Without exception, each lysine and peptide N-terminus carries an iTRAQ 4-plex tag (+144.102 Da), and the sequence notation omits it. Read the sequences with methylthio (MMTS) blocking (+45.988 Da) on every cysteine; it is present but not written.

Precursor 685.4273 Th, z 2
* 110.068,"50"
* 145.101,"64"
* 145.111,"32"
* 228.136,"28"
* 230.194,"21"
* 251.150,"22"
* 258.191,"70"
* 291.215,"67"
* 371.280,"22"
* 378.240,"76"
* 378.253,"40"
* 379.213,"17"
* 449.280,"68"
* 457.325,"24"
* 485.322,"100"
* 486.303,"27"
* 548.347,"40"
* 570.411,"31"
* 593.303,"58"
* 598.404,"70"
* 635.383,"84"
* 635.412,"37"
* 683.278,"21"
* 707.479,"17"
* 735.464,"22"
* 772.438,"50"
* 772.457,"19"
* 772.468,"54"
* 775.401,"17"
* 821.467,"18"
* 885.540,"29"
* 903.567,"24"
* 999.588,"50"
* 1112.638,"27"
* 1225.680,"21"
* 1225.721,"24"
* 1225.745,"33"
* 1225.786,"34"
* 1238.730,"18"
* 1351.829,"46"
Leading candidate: LLNLHSVASK (prob. 0.99)
Formula: C56[13C]6H108N16[15N]2O16
Calculated monoisotopic mass: 1368.8333 Da
Mass error: +4.9 ppm
Explained intensity: 55%
Order not fixed by the main ion series: none
Peak assignments: 485.322 b3; 635.383 y5; 258.191 b1; 598.404 b4; 449.280 y3; 291.215 y1; 772.438 y6; 999.588 y8; 548.347 y4; 378.253 y2; 570.411 a4; 885.540 y7; 228.136 int(LN); 1112.638 y9; 457.325 a3; 903.567 b7-H2O; 371.280 b2; 735.464 b5; 251.150 int(LH)

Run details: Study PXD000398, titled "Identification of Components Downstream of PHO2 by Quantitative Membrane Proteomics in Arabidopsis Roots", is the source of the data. This one is from Arabidopsis thaliana. Sample details: material: root; fraction: SCX fraction 48. The enzyme used for digestion was trypsin. Run on TripleTOF 5600.